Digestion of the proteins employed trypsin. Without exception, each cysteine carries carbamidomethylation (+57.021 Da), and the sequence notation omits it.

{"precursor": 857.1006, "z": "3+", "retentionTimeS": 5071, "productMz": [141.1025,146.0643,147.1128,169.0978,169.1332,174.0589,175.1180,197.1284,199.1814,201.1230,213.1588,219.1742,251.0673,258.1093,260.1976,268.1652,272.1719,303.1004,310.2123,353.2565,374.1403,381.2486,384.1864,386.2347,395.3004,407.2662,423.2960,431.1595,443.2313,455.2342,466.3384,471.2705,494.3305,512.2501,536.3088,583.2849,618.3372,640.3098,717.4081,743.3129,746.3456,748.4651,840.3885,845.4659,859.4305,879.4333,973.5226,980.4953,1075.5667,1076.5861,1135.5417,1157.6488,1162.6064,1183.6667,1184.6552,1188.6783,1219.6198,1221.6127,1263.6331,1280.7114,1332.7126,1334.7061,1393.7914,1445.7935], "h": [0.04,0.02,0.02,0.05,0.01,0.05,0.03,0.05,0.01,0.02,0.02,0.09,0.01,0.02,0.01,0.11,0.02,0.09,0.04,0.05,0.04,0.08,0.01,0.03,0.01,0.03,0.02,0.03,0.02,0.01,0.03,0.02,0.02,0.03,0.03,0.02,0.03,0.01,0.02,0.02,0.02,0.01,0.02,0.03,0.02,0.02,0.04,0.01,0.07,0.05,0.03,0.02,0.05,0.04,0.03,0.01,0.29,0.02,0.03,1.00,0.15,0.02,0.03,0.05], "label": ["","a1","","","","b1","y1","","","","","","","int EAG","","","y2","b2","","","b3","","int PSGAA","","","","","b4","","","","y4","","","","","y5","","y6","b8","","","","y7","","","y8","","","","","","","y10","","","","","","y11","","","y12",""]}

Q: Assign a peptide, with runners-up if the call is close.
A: [+42.0106]-MEAGPSGAAAGAYLPPLQQVFQAPR
How sure: firm
Alternatives: none
Probable co-eluting peptide: APVILGSPDDVLEFLK (2+), giving 147.11 = y1, 169.10 = b2, 260.20 = y2, 268.17 = b3, 381.25 = b4, 407.27 = y3, 536.31 = y4, 748.47 = y6, 1075.57 = y9, 1162.61 = y10, 1219.62 = y11, 1332.71 = y12, 1445.79 = y13